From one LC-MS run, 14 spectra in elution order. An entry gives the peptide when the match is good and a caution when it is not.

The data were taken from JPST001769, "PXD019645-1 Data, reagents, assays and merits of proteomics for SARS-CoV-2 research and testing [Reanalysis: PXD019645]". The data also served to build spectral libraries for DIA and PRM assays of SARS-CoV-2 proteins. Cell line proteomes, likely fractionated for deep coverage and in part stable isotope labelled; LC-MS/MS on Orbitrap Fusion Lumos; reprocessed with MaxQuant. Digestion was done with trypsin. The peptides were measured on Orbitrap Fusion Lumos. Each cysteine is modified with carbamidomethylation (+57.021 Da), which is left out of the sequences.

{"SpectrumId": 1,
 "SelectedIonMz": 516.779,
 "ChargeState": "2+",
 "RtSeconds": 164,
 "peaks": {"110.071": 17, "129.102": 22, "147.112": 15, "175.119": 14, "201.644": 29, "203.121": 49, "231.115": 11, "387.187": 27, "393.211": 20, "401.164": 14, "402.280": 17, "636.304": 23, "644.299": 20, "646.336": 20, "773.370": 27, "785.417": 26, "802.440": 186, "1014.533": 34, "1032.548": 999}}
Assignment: no reliable match

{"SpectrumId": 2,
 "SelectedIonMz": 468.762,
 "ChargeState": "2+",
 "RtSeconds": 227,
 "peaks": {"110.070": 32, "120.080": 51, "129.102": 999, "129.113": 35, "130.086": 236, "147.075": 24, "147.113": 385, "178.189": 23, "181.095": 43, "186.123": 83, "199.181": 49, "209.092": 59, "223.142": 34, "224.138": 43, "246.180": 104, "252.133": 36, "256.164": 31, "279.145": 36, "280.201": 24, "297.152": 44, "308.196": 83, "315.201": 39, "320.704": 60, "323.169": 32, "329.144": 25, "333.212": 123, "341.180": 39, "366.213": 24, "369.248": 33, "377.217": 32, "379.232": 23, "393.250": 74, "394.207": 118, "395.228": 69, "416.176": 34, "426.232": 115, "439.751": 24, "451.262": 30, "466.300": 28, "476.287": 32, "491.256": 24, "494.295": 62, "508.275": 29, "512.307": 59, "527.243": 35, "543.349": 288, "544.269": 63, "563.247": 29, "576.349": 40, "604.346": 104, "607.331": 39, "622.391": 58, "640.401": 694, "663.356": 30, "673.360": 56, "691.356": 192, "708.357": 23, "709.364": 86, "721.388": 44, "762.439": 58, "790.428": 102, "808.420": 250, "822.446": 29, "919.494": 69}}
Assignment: KSNVDFVK
Confidence: 0.95
Fragment ions:
ion	m/z
imm(F)	120.080
y1-H2O	129.102
y1-NH3	130.086
y1	147.113
y2	246.180
NVD internal	329.144
y3	393.250
SNVD internal	416.176
y4	508.275
b5-NH3	527.243
b5	544.269
y6	721.388
y7	808.420

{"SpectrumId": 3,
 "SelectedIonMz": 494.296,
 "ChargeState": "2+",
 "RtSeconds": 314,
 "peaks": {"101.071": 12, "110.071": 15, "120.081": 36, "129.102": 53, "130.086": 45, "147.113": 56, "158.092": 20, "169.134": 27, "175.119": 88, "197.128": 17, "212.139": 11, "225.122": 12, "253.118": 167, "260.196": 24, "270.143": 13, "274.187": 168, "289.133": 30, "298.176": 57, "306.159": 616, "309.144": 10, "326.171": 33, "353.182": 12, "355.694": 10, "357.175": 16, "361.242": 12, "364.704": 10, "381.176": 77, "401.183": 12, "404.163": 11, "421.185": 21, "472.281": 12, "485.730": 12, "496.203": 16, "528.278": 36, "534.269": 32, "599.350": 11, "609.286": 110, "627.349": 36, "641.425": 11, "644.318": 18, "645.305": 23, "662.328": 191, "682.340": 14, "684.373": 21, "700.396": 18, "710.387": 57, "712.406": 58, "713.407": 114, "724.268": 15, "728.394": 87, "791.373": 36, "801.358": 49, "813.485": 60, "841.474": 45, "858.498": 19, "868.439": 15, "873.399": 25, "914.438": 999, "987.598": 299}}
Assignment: RLEEVTLK
Confidence: 0.50
Runners-up: another sequence or form - 0.50
Fragment ions:
ion	m/z
y1-H2O	129.102
y1-NH3	130.086
y1	147.113
y2	260.196
b6-H2O^2	355.694
y3	361.242
b6^2	364.704
b4	528.278
a5	599.350
b5	627.349
y6-H2O	700.396
b6-H2O	710.387
b6	728.394
y7-H2O	813.485
b7	841.474

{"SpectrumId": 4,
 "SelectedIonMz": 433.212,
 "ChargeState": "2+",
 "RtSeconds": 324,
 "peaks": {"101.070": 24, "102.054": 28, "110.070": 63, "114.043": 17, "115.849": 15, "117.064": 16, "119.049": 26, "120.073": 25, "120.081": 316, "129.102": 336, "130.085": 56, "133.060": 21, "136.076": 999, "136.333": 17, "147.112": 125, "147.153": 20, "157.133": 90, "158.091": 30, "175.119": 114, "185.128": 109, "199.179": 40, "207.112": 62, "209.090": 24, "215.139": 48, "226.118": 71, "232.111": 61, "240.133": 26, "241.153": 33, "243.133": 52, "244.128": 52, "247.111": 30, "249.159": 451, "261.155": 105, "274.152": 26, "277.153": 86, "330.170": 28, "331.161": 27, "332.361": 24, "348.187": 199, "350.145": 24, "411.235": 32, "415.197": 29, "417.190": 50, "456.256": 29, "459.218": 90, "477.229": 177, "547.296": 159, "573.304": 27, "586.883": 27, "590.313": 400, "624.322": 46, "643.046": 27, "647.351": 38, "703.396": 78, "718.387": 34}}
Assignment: no peptide assigned

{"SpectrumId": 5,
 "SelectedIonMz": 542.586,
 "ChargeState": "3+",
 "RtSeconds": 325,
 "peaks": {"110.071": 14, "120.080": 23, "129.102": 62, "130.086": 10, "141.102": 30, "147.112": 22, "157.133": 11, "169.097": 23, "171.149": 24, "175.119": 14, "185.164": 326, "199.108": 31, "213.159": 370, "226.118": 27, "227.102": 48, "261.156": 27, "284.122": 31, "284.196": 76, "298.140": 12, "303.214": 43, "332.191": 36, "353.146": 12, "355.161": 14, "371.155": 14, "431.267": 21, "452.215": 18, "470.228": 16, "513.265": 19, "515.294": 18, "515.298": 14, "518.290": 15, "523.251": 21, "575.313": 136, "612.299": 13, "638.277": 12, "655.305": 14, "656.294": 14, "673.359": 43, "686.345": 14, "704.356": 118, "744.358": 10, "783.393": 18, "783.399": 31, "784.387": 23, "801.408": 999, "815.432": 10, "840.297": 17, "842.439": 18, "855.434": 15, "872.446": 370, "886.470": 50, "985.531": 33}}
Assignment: KDCCFEISAPDKR
Confidence: 0.85
Runners-up: another sequence or form - 0.15
Fragment ions:
ion	m/z
imm(F)	120.080
y1	175.119
b2-H2O	226.118
b2-NH3	227.102
y2	303.214
y4	515.294
y6	673.359
b6	840.297

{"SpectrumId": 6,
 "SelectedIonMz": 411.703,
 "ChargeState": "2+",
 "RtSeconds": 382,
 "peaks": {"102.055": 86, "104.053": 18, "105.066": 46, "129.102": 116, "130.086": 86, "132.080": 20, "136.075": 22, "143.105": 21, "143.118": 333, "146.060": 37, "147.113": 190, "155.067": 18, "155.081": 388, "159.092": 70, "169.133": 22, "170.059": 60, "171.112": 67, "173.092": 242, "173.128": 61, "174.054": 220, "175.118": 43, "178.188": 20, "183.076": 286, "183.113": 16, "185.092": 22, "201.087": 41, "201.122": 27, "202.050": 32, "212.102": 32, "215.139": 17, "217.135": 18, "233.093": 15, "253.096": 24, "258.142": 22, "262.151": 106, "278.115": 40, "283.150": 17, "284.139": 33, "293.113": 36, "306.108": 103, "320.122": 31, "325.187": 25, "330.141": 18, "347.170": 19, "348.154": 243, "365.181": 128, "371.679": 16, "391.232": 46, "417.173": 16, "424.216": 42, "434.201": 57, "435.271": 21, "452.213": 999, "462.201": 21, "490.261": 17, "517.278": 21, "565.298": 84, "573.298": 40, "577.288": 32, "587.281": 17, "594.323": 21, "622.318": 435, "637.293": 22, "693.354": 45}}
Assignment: not identified

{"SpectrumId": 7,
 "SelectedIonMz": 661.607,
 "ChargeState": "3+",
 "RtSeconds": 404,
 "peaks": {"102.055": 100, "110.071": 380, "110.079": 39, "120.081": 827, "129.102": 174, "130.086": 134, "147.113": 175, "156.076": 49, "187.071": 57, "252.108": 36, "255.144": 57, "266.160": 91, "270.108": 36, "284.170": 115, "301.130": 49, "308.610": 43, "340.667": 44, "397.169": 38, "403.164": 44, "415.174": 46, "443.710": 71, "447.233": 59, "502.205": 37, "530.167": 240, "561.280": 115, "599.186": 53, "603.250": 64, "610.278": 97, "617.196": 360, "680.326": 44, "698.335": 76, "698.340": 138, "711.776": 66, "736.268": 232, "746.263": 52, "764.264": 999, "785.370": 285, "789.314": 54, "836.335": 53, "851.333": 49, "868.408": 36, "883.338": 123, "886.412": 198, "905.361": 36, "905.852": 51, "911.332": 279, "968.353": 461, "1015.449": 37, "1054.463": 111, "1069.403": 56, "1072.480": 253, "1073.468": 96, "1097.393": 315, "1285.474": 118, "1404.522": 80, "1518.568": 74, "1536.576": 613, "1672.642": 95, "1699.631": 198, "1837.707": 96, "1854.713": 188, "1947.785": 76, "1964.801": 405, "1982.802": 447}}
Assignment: unassigned

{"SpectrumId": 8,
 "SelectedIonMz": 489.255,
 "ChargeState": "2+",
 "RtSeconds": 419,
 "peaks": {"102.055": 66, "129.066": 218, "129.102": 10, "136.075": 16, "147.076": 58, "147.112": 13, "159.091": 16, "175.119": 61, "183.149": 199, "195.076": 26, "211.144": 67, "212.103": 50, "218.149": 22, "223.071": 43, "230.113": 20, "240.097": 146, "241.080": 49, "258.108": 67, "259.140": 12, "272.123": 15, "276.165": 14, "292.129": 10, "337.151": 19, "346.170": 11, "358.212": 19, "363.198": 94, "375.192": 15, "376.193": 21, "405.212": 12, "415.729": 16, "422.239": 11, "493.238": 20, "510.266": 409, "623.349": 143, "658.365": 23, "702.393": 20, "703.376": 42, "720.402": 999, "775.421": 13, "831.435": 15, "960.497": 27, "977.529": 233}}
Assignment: EQPIFSTR
Confidence: 0.98
Fragment ions:
ion	m/z
a1	102.055
y1	175.119
PI-CO internal	183.149
PI internal	211.144
a2	230.113
b2-H2O	240.097
b2-NH3	241.080
b2	258.108
y2-NH3	259.140
y2	276.165
b3-H2O	337.151
y3-NH3	346.170
PIF internal	358.212
y3	363.198
y7-H2O^2	415.729
y4-NH3	493.238
y4	510.266
y5	623.349
y6-H2O	702.393
y6-NH3	703.376
y6	720.402
y7-NH3	831.435

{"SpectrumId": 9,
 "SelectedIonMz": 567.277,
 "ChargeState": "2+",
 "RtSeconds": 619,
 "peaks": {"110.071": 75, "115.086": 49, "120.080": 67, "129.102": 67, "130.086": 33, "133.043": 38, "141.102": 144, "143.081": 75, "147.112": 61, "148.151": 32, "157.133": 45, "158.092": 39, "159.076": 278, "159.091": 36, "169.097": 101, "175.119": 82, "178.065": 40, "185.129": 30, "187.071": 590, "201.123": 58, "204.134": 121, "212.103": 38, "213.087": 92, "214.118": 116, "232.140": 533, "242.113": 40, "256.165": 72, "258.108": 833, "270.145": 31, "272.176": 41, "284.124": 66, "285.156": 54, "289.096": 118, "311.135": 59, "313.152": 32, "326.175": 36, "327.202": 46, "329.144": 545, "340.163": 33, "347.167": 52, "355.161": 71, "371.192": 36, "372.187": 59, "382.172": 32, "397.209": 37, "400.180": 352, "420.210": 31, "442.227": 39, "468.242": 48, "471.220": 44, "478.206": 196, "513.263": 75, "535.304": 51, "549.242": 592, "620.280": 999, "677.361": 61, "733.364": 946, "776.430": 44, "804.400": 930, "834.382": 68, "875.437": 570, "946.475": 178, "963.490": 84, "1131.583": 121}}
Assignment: unknown

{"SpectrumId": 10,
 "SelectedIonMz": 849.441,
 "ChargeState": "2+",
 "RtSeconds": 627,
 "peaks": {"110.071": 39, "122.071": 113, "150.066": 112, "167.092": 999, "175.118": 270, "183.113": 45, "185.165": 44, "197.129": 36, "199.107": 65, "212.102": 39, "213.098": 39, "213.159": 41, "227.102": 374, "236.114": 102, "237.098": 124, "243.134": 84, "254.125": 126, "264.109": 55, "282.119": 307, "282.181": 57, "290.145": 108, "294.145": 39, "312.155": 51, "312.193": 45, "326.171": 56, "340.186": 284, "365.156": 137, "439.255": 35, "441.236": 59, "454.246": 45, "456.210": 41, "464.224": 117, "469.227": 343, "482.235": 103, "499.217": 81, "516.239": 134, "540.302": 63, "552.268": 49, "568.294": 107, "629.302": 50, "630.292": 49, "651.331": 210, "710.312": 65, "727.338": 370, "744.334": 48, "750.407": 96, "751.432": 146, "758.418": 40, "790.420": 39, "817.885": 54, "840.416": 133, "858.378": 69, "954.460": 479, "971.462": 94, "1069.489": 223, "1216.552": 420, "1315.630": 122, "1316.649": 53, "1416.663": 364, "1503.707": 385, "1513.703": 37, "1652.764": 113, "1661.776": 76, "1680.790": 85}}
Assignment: unidentified

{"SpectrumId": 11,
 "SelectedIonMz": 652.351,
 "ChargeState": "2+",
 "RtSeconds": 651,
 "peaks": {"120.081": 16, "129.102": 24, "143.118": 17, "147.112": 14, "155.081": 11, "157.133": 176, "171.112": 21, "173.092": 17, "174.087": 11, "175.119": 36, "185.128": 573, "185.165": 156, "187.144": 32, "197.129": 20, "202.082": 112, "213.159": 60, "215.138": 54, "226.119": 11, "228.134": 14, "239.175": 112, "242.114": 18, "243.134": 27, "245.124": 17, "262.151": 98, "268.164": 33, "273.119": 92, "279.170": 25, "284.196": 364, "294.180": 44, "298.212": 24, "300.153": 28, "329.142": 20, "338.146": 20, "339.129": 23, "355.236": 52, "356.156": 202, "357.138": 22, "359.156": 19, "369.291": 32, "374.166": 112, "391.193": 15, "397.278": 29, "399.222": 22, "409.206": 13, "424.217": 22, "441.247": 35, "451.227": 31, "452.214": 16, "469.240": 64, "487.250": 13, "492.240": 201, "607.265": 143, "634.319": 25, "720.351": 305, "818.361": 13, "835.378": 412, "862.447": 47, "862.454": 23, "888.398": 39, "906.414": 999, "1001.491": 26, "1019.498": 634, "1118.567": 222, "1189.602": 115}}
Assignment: unknown
Several fragments fit a peptide of similar m/z: IAVIADLDTESR [z=2] - y1 175.119, b2 185.128, y2 262.151, b3 284.196, y3 391.193, b4 397.278, y4 492.240, y5 607.265, y6 720.351, y7 835.378, y8 906.414, y9 1019.498, y10 1118.567, y11 1189.602

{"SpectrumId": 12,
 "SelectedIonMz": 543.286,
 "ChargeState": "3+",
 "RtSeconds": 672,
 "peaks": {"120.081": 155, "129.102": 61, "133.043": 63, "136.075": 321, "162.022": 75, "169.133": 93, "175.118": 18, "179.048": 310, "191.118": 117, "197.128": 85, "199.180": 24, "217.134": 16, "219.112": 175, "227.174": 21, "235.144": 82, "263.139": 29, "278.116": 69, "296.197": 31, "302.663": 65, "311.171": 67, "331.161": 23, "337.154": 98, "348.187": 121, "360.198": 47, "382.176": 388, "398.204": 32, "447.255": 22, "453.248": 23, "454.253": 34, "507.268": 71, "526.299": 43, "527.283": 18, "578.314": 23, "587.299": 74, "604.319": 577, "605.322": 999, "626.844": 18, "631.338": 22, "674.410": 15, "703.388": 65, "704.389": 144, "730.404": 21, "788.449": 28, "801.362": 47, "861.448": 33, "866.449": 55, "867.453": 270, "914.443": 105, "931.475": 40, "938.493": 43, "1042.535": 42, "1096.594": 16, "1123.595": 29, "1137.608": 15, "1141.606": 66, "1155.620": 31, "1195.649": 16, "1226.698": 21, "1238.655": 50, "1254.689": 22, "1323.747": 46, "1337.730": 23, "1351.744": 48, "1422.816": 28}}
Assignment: unassigned

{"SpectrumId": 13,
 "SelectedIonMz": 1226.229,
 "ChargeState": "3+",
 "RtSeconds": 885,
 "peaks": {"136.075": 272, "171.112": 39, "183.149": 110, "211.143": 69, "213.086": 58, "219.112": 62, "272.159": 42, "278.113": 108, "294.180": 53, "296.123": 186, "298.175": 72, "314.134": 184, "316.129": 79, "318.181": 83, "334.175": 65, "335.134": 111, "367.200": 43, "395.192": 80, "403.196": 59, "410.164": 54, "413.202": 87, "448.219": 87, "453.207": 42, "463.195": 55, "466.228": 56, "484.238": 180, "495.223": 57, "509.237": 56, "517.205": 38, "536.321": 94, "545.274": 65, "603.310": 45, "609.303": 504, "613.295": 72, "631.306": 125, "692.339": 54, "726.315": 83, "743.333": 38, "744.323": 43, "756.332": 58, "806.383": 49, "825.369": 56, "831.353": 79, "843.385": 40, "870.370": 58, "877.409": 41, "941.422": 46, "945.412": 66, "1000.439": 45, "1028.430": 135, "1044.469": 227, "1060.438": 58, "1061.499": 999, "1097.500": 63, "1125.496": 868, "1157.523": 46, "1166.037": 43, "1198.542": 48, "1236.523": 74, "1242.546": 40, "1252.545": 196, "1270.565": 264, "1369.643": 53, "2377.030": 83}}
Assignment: unknown

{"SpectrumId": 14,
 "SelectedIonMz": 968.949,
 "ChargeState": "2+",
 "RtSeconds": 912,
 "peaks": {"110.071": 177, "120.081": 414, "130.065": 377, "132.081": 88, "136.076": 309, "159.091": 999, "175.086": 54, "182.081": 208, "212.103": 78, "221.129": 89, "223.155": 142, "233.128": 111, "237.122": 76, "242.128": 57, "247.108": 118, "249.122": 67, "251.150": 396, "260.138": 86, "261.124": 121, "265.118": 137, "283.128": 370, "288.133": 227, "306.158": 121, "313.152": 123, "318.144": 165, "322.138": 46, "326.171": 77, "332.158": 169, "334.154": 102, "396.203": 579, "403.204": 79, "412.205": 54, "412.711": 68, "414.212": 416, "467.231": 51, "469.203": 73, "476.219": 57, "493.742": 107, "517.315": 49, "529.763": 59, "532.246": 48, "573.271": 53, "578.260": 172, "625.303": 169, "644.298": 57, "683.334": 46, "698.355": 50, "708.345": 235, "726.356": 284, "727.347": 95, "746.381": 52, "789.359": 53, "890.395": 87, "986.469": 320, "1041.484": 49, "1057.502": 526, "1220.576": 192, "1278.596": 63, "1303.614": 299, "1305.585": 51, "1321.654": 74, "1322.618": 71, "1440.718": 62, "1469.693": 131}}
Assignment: unknown